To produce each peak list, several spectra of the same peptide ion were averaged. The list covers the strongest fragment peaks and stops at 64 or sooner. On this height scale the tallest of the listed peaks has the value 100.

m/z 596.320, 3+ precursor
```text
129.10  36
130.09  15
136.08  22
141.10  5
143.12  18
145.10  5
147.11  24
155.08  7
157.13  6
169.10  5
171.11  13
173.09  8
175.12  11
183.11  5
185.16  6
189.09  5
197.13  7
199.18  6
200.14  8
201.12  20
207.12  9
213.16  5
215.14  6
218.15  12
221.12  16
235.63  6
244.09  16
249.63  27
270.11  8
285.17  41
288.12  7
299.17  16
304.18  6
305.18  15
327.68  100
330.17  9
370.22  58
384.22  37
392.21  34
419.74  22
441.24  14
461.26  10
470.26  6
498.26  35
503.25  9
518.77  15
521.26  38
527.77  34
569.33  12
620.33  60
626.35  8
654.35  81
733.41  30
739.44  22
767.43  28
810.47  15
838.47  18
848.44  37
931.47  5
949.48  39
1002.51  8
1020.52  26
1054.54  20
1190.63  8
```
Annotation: 147.11 y1 +K, 218.15 y2 +A, 305.18 y3 +S, 392.21 y4 +S, 521.26 y5 +E, 620.33 y6 +V, 733.41 y7 +I, 848.44 y8 +D, 949.48 y9 +T, 1020.52 y10 +A, 1190.63 y12 +GL, 304.18 b2 +RF, 441.24 b3 +H, 221.12 b3²⁺, 498.26 b4 +G, 249.63 b4²⁺, 299.17 b5²⁺ +V, 654.35 b6 +G, 327.68 b6²⁺, 767.43 b7 +L, 384.22 b7²⁺, 838.47 b8 +A, 419.74 b8²⁺, 470.26 b9²⁺ +T, 1054.54 b10 +D, 527.77 b10²⁺, 129.10 y1-H2O, 130.09 y1-NH3, 200.14 y2-H2O, 201.12 y2-NH3, 503.25 y5-H2O, 931.47 y9-H2O, 1002.51 y10-H2O, 461.26 b9-H2O²⁺, 518.77 b10-H2O²⁺, 626.35 a6, 739.44 a7, 810.47 a8, 143.12 GL-CO internal, 145.10 AT-CO internal, 155.08 AT-H2O internal, 171.11 GL internal, 173.09 AT internal, 185.16 IV-CO internal, 213.16 IV internal, 270.11 ATD-H2O internal, 288.12 ATD internal, 330.17 TDI internal
Assignment: RFHGVGLATDIVESSAK (very strong)
Modifications: none | Backbone bonds with an ion: 15 of 16 | From protein: 2-isopropylmalate synthase (leuA, P09151) | Taxon: Escherichia coli | Residues the ladder does not order: R1-F2

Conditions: Taxon: Escherichia coli. The fragments were produced by HCD.